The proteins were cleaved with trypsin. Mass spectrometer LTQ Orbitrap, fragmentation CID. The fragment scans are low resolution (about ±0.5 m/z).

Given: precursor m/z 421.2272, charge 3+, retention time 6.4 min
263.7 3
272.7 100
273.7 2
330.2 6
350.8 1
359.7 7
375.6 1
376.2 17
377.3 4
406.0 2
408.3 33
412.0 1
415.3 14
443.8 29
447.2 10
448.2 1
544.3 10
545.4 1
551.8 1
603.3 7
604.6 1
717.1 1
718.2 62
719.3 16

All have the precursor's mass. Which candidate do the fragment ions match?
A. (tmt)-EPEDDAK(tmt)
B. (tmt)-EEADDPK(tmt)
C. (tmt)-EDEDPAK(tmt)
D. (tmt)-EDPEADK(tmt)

Candidate C. In terms of matched b and y ions, the counts are 2 for A, 1 for B, 7 for C and 1 for D.

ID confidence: fairly high, 95%
Ions assigned: {"376.2": "y1", "447.2": "y2", "544.3": "y3", "272.7": "y3^2", "330.2": "y4^2", "603.3": "b3", "718.2": "b4", "359.7": "b4^2", "408.3": "b5^2", "443.8": "b6^2", "415.3": "prec-18^3", "377.3": "y1+i", "448.2": "y2+i", "545.4": "y3+i", "719.3": "b4+i"}